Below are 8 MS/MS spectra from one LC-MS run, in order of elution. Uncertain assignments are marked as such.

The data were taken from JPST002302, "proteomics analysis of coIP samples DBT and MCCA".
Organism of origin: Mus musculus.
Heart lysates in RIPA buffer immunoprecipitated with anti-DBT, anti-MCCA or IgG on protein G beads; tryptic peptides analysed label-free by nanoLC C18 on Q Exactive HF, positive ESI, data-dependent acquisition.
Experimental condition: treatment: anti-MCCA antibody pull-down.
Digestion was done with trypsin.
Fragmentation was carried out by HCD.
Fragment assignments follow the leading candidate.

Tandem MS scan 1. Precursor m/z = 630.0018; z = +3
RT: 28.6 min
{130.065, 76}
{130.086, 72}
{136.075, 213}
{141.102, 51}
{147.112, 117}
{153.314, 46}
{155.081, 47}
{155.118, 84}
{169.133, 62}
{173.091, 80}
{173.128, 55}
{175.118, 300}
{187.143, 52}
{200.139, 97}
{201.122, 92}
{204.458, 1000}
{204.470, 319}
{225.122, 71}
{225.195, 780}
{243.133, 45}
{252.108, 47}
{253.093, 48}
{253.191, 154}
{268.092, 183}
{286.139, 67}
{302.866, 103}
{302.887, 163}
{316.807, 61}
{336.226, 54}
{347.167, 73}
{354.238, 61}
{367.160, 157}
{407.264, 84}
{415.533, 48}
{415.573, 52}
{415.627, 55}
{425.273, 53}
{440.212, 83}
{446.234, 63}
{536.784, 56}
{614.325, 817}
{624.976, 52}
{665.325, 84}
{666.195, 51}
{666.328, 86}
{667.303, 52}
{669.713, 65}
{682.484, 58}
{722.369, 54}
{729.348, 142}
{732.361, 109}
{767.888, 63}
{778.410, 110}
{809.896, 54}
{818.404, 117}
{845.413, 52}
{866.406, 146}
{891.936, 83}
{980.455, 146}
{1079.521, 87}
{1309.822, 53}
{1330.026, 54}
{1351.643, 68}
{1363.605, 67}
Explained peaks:
* 175.118 = y1
* 347.167 = y3
* 446.234 = y4
* 614.325 = y6
* 729.348 = y7
* 866.406 = y8
* 980.455 = y9
* 1079.521 = y10
* 732.361 = y14(2+)
* 767.888 = y15(2+)
* 818.404 = y16(2+)
* 253.191 = b2
* 354.238 = b3
* 425.273 = b4
* 667.303 = y13-NH3(2+)
* 809.896 = y16-NH3(2+)
* 336.226 = b3-H2O
* 407.264 = b4-H2O
* 225.195 = a2
* 155.081 = internal TA-H2O
* 173.091 = internal TA
* 252.108 = internal NH
* 253.093 = internal HD
* 286.139 = internal IGD
* 440.212 = internal PAVGD
Proposed sequence: [+26.0157]-LITAIGDVVNHDPAVGDR - strong

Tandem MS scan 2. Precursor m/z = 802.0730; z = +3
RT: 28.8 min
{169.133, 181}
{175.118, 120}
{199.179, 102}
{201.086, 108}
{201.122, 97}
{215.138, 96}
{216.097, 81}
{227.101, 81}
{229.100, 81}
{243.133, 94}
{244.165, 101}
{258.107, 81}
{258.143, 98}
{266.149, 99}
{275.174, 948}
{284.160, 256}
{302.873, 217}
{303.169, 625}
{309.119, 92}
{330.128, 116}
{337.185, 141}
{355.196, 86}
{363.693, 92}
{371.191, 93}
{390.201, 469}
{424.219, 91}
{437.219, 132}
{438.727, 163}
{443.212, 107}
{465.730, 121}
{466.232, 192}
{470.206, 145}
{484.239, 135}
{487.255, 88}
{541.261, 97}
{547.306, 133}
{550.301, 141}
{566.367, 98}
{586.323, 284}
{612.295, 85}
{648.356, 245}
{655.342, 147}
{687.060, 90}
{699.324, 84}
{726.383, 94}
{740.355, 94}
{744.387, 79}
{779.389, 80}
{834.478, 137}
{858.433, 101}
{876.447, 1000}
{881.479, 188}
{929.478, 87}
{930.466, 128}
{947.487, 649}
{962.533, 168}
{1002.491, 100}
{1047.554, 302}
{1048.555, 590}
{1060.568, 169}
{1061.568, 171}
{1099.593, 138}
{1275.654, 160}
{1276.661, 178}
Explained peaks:
* 547.306 = y5
* 648.356 = y6
* 779.389 = y7
* 876.447 = y8
* 438.727 = y8(2+)
* 947.487 = y9
* 1060.568 = y10
* 1275.654 = y13
* 303.169 = b2
* 390.201 = b3
* 487.255 = b4
* 586.323 = b5
* 744.387 = b7
* 258.143 = y2-H2O
* 858.433 = y8-H2O
* 929.478 = y9-H2O
* 465.730 = y9-NH3(2+)
* 655.342 = b6-H2O
* 726.383 = b7-H2O
* 275.174 = a2
* 201.086 = internal AE
* 201.122 = internal LS
* 215.138 = internal TI
* 216.097 = internal GGT
* 229.100 = internal PM
* 243.133 = internal IE
* 258.107 = internal AEG
* 266.149 = internal SPV-H2O
* 284.160 = internal SPV
* 355.196 = internal PVSA
* 371.191 = internal SPVS
* 484.239 = internal PVSAE
* 541.261 = internal PVSAEG
* 1061.568 = y10 iso1
* 1276.661 = y13 iso1
Proposed sequence: [+26.0157]-YLSPVSAEGAQGGTIAPMTGTIEK - strong

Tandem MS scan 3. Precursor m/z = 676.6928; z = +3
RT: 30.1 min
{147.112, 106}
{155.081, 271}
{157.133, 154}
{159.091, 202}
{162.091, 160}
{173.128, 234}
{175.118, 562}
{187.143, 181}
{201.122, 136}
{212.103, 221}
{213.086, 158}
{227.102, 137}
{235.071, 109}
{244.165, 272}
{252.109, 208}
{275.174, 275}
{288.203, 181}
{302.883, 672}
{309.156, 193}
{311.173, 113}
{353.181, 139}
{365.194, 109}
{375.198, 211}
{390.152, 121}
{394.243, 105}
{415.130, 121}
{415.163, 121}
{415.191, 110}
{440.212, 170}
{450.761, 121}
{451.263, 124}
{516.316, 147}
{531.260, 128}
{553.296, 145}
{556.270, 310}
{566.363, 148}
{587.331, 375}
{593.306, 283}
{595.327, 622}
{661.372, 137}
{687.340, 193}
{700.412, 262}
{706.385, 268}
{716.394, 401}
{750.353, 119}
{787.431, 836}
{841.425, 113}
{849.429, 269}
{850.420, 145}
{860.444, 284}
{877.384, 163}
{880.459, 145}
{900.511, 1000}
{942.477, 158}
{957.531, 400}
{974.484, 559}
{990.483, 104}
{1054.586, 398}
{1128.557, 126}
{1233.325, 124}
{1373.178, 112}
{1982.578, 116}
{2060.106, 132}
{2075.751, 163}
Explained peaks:
* 175.118 = y1
* 375.198 = y3
* 716.394 = y6
* 787.431 = y7
* 900.511 = y8
* 450.761 = y8(2+)
* 957.531 = y9
* 1054.586 = y10
* 587.331 = b4
* 700.412 = b5
* 860.444 = b6
* 974.484 = b7
* 1128.557 = b9
* 556.270 = b9-NH3(2+)
* 155.081 = internal PG
* 212.103 = internal NP
* 159.091 = imm W
* 451.263 = y8(2+) iso1
Proposed sequence: RW[+31.9898]LVLC[+57.0215]NPGLAEVIAER - strong

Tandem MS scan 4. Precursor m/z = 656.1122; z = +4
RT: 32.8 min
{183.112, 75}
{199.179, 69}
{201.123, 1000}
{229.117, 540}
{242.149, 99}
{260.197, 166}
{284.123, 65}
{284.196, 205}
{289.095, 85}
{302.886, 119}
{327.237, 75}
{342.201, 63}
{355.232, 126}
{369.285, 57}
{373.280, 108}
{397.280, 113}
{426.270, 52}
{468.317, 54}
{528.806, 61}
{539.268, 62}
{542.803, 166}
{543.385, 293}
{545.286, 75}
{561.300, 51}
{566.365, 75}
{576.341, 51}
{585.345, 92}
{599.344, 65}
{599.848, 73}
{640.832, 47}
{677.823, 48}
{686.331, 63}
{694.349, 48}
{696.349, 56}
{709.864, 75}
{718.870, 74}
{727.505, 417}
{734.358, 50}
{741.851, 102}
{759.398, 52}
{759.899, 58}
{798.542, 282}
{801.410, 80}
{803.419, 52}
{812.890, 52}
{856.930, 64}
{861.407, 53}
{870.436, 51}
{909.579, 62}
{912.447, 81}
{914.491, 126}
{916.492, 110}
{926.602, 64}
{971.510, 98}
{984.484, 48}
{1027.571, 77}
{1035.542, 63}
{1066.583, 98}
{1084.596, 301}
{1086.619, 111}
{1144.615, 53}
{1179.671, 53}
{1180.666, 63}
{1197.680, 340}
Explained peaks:
* 260.197 = y2
* 373.280 = y3
* 543.385 = y5
* 727.505 = y7
* 798.542 = y8
* 926.602 = y9
* 229.117 = b2
* 342.201 = b3
* 1035.542 = b10
* 718.870 = b13(2+)
* 912.447 = b16(2+)
* 909.579 = y9-NH3
* 709.864 = b13-H2O(2+)
* 759.398 = b14-H2O(2+)
* 201.123 = a2
* 242.149 = internal ALG
* 284.196 = internal LGL
* 289.095 = internal C[+57.0215]Q
* 355.232 = internal ALGL
* 397.280 = internal LGLI
* 759.899 = b14-H2O(2+) iso1
Proposed sequence: DLLPSHSTIAK[+57.0215]ESVC[+57.0215]QAALGLILK - very weak

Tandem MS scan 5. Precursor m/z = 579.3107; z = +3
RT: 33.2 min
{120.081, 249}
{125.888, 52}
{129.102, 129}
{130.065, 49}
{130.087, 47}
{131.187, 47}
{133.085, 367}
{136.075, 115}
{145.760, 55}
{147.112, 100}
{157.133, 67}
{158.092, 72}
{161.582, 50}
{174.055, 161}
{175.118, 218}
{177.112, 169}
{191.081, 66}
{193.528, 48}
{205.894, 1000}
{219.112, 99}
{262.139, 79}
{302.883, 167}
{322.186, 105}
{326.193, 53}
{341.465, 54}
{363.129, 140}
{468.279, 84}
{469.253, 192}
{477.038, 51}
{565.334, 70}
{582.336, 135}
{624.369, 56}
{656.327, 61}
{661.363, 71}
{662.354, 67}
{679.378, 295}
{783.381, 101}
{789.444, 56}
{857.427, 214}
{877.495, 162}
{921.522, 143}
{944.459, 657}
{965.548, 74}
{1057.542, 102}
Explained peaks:
* 175.118 = y1
* 322.186 = y2
* 469.253 = y3
* 582.336 = y4
* 857.427 = y6
* 944.459 = y7
* 1057.542 = y8
* 679.378 = b6
* 158.092 = y1-NH3
* 783.381 = y5-NH3
* 661.363 = b6-H2O
* 662.354 = b6-NH3
* 363.129 = internal SGW[+31.9898]
* 468.279 = internal KEPL
* 565.334 = internal PKEPL
* 120.081 = imm F
Proposed sequence: NPKEPLISGW[+31.9898]LFFR - strong

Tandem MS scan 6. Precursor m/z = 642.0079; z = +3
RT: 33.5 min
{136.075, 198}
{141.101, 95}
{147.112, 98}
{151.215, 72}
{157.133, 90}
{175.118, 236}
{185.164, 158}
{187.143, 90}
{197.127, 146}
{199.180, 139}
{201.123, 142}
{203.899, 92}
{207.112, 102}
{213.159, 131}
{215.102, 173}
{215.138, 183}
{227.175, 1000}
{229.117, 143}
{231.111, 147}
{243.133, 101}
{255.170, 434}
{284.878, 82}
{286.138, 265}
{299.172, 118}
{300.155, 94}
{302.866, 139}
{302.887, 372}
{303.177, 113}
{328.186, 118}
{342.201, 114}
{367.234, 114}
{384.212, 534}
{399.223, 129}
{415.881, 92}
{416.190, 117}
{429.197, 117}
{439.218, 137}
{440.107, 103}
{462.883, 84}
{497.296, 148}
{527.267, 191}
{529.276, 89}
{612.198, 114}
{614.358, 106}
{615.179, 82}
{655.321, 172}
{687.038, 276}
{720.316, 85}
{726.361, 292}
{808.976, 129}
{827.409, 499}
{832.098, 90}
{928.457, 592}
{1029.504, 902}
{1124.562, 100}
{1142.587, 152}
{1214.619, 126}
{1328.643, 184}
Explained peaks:
* 175.118 = y1
* 303.177 = y2
* 527.267 = y4
* 655.321 = y5
* 726.361 = y6
* 827.409 = y7
* 928.457 = y8
* 1029.504 = y9
* 1142.587 = y10
* 1328.643 = y12
* 255.170 = b2
* 384.212 = b3
* 497.296 = b4
* 227.175 = a2
* 185.164 = internal IV-CO
* 187.143 = internal IT-CO
* 197.127 = internal IT-H2O
* 201.123 = internal VE-CO
* 213.159 = internal IV
* 215.102 = internal VD
* 215.138 = internal IT
* 229.117 = internal VE
* 243.133 = internal EI
* 286.138 = internal VDA
* 300.155 = internal DAI
* 328.186 = internal IVD
* 342.201 = internal VEI
* 399.223 = internal IVDA
Proposed sequence: [+42.0106]-IVEIVDAITTTAQSHQR - strong

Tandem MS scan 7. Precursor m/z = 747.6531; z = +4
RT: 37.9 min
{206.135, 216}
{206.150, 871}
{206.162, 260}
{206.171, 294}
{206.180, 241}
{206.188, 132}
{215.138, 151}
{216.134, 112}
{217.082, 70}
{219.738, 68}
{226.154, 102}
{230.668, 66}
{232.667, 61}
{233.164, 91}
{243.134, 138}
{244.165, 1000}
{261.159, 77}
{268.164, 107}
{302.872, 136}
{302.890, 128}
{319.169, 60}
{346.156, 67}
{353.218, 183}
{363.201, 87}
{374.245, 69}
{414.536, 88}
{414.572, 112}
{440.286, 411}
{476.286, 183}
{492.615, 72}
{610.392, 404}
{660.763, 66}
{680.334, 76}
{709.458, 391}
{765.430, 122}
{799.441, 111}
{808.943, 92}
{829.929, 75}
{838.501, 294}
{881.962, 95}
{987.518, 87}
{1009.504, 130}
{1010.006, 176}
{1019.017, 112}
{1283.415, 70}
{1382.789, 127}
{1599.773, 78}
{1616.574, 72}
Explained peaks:
* 244.165 = y2
* 440.286 = y4
* 610.392 = y6
* 709.458 = y7
* 838.501 = y8
* 216.134 = b2
* 363.201 = b3
* 476.286 = b4
* 881.962 = b15(2+)
* 226.154 = y2-H2O
* 799.441 = b14-H2O(2+)
* 1009.504 = b18-H2O(2+)
* 215.138 = internal IE-CO
* 233.164 = internal FI-CO
* 243.134 = internal IE
* 261.159 = internal FI
* 268.164 = internal GIP
* 374.245 = internal FIL
* 1010.006 = b18-H2O(2+) iso1
Proposed sequence: SKFILLDNTVHLFSM[+15.9949]EGSIEVGIPVPK selected as M+1 - moderate or SKFILLDN[+0.9840]TVHLFSM[+15.9949]EGSIEVGIPVPK - very weak

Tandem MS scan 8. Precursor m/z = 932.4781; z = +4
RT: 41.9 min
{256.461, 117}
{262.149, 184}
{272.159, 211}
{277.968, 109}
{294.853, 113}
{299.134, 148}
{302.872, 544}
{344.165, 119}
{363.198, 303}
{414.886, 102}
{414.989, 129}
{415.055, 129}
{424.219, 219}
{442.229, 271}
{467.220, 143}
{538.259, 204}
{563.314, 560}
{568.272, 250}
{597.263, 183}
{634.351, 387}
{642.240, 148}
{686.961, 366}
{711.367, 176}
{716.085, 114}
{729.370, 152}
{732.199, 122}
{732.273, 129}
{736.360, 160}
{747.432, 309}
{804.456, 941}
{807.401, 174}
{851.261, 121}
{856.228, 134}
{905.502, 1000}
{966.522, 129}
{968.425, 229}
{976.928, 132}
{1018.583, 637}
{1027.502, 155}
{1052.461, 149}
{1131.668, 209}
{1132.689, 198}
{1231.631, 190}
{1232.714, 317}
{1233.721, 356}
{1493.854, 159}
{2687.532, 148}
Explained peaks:
* 262.149 = y2
* 363.198 = y3
* 563.314 = y5
* 634.351 = y6
* 747.432 = y7
* 804.456 = y8
* 905.502 = y9
* 1018.583 = y10
* 1131.668 = y11
* 1232.714 = y12
* 272.159 = b3
* 729.370 = b8
* 1027.502 = b11
* 442.229 = b5-H2O
* 711.367 = b8-H2O
* 299.134 = internal PSN
* 467.220 = internal PSNPA
* 538.259 = internal PSNPAA
* 568.272 = internal PTAPSN
* 597.263 = internal PDNAAQ
* 1233.721 = y12 iso1
Proposed sequence: SLASTPTAPSNPAAPDNAAQEELM[+15.9949]ITLITGLASLTSR selected as M+1 - strong